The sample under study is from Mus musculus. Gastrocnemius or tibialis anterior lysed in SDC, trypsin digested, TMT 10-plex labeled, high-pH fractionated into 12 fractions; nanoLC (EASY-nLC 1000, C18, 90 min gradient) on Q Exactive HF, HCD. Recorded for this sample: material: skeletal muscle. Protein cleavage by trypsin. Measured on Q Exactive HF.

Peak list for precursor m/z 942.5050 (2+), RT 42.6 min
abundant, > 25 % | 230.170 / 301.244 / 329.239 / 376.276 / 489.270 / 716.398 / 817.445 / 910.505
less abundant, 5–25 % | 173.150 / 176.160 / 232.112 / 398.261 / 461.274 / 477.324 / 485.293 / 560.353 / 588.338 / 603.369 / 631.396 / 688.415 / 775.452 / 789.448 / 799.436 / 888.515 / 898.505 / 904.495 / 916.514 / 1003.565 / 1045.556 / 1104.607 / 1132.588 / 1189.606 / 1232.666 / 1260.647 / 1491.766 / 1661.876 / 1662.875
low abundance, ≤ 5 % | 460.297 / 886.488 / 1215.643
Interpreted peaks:
230.170  whole tag
301.244  a1
329.239  b1
376.276  y1
460.297  y2-NH3
461.274  a2
477.324  y2
489.270  b2
588.338  b3
631.396  y4-CH4SO
688.415  y5-CH4SO
716.398  b4
775.452  y6-CH4SO
789.448  a5
799.436  b5-H2O
817.445  b5
888.515  a6
898.505  b6-H2O
904.495  y7-CH4SO
910.505  parent-CH4SO^2
916.514  b6
1003.565  y8-CH4SO
1045.556  b7
1104.607  y9-CH4SO
1132.588  b8
1189.606  b9
1232.666  y10-CH4SO
1260.647  b10
1491.766  y12-CH4SO
Candidates:
  [TMT6plex]-VC[Carbamidomethyl]VQTVESGAM[Oxidation]TK[TMT6plex], 0.99
PTMs: a TMT 6/10/11-plex tag on the N-terminus, carbamidomethylation on C2, oxidation on M11 and a TMT 6/10/11-plex tag on K13
Elemental formula: C73[13C]8H140N18[15N]2O26S2
Theoretical neutral mass: 1882.9898 Da
Mass error: +3.0 ppm
Backbone bonds with an ion: 12 of 12
Protein: Isocitrate dehydrogenase [NADP], mitochondrial (Idh2, P54071)
Species: Mus musculus
Stretches of unproven order: none